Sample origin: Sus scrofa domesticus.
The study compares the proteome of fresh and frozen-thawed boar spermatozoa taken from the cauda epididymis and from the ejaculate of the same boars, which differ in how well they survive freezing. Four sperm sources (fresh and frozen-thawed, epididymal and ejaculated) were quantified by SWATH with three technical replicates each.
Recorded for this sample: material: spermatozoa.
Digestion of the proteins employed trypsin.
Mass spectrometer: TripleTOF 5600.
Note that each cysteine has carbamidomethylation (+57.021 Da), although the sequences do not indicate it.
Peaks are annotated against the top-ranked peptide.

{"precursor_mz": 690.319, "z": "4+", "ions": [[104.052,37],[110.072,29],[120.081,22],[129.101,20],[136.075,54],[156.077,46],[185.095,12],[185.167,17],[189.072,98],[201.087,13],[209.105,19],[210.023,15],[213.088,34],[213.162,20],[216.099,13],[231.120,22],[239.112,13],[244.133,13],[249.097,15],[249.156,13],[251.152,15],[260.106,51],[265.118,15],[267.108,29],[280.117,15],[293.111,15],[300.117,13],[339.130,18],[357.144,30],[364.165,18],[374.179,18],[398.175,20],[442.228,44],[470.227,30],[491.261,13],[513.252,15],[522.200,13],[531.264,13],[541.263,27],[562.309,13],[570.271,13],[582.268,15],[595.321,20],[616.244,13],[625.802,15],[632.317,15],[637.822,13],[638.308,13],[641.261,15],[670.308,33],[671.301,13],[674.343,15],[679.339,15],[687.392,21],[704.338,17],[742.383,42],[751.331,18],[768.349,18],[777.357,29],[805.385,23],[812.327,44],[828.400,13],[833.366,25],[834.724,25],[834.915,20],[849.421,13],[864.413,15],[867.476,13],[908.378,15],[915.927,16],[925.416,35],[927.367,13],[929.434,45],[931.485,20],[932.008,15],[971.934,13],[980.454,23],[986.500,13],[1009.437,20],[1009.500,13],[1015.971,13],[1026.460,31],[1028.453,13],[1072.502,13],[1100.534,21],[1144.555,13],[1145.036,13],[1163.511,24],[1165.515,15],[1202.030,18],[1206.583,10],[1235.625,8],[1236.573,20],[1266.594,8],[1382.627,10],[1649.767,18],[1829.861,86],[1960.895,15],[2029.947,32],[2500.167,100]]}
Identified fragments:
y1 156.077
y3 398.175
y5 641.261
y7 812.327
y8 925.416
y9 1026.460
y10 1163.511
y10^2 582.268
y13^2 777.357
y15 1829.861
y17 2029.947
y19^2 1100.534
b2 189.072
b3 260.106
b7 616.244
y2-NH3 267.108
y8-NH3 908.378
y9-NH3 1009.437
y13-H2O^2 768.349
y14-NH3 1649.767
int. PDS 300.117
int. PDSGL 470.227
int. PDSGLA 541.263
imm(M) 104.052
imm(H) 110.072
imm(F) 120.081
imm(Y) 136.075
First choice: MGAPDSGLAEYLFDKHTLGNENNQH
Est. probability: 99%
Mods: none
Elemental formula: C118H176N34O41S
Monoisotopic mass: 2757.2453 Da
Share of listed intensity explained: 40%
Backbone bonds with an ion: 14 of 24
Neutral mass: 2757.247 Da
Residues the ladder does not order: M1-G2, P4-S6, A9-E10, Y11-L12, F13-K15, G19-N20, E21-N22, N23-Q24